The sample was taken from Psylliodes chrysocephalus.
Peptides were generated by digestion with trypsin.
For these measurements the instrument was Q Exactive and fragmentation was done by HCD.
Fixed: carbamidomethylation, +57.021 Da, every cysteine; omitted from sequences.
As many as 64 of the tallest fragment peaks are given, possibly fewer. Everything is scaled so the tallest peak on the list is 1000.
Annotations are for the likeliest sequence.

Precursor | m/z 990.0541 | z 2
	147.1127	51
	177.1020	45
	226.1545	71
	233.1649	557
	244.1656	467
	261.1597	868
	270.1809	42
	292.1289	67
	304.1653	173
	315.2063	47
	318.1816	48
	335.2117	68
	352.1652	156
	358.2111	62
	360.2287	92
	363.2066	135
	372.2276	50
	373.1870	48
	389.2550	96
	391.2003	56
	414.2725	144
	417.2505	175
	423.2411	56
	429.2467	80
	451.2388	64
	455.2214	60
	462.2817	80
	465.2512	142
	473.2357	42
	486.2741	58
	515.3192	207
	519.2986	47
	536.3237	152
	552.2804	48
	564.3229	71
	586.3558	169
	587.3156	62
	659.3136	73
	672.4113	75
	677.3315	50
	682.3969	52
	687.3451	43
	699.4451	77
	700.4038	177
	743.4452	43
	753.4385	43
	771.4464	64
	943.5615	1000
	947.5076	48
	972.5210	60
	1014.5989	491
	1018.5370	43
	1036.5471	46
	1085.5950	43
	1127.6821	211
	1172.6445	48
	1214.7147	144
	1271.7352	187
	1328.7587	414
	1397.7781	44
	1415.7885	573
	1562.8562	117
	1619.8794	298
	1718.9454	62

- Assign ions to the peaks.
  147.11 is y1, 244.17 is y2, 414.27 is y4, 515.32 is y5, 586.36 is y6, 699.45 is y7, 943.56 is y9, 1014.60 is y10, 1127.68 is y11, 1214.71 is y12, 1271.74 is y13, 1328.76 is y14, 1415.79 is y15, 1562.86 is y16, 1619.88 is y17, 1718.95 is y18, 261.16 is b2, 360.23 is b3, 417.25 is b4, 564.32 is b5, 1036.55 is b11, 226.15 is y2-H2O, 1397.78 is y15-H2O, 947.51 is b10-H2O, 1018.54 is b11-H2O, 233.16 is a2, 389.26 is a4, 536.32 is a5, 270.18 is internal-LVG, 292.13 is internal-GFS, 304.17 is internal-VGF, 358.21 is internal-PFL, 391.20 is internal-VGFS, 429.25 is internal-LAPF, 587.32 is internal-PFLATG

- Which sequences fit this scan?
  FLVGFSGGSLAPFLATGLPK (99%)

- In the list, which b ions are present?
  b2, b3, b4, b5 and b11.

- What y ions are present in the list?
  y1, y2, y4, y5, y6, y7, y9, y10, y11, y12, y13, y14, y15, y16, y17 and y18.

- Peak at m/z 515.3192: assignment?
  m/z 515.3192, ion y5, the last 5 residues (TGLPK), charge 1+.